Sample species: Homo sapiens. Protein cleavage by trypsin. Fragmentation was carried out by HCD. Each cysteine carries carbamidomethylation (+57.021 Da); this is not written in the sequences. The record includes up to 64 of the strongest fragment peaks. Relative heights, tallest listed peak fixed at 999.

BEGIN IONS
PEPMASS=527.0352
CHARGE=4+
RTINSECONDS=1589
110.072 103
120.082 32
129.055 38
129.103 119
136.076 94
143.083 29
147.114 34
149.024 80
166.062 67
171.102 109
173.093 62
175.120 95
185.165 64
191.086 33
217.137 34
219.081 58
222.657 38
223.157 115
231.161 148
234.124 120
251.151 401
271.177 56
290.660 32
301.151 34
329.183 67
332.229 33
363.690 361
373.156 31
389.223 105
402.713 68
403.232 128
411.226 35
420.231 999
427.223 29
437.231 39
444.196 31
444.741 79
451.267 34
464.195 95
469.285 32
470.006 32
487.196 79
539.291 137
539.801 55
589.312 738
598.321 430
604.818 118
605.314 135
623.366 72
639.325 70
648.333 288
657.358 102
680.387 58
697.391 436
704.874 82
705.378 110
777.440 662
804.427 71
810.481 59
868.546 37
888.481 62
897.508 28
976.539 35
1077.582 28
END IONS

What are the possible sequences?
KAAPTEVLSMTAQPGPGHGKK
Certainty: near certain, 99%

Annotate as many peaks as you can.
147.114 (y1) | 332.229 (y3) | 623.366 (y6) | 680.387 (y7) | 777.440 (y8) | 389.223 (y8(2+)) | 976.539 (y10) | 1077.582 (y11) | 539.291 (y11(2+)) | 604.818 (y12(2+)) | 648.333 (y13(2+)) | 704.874 (y14(2+)) | 271.177 (b3) | 469.285 (b5) | 598.321 (b6) | 697.391 (b7) | 810.481 (b8) | 897.508 (b9) | 129.103 (y1-18) | 888.481 (y9-17) | 444.741 (y9-17(2+)) | 639.325 (y13-18(2+)) | 451.267 (b5-18) | 290.660 (b6-18(2+)) | 301.151 (internal TAQ) | 427.223 (internal PTEV) | 110.072 (imm(H)) | 605.314 (y12(2+)+i) | 705.378 (y14(2+)+i)

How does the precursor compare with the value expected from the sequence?
With a calculated m/z of 527.0348, the error comes to +0.8 ppm.